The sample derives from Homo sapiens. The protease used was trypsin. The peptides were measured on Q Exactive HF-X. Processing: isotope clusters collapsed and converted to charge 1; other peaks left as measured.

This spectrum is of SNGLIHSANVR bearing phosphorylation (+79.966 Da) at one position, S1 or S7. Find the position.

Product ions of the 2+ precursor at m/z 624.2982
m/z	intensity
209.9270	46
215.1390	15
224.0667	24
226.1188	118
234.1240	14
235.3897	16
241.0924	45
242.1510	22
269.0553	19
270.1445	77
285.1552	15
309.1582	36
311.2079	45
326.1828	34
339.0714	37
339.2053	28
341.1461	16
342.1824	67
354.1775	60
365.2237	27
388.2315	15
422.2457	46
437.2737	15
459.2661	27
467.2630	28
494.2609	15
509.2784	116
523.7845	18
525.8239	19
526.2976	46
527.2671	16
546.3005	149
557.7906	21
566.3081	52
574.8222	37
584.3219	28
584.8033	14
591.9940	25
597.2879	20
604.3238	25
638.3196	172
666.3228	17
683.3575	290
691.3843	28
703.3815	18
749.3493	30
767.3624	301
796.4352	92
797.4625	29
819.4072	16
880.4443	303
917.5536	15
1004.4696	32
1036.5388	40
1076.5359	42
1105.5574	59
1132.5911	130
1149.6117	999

Ion evidence (y_5 at 546.3005, y_6 at 683.3575 and y_7 at 796.4352) fits S1, not S7. The residue carrying it is S1: S(ph)NGLIHSANVR.

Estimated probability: 99%
Peak annotations:
- 241.0924: b_3-H3PO4
- 285.1552: int(NGL)
- 339.0714: b_3
- 342.1824: y_6++
- 354.1775: b_4-H3PO4
- 388.2315: y_3
- 459.2661: y_4
- 467.2630: b_5-H3PO4
- 546.3005: y_5
- 604.3238: b_6-H3PO4
- 666.3228: y_6-NH3
- 683.3575: y_6
- 796.4352: y_7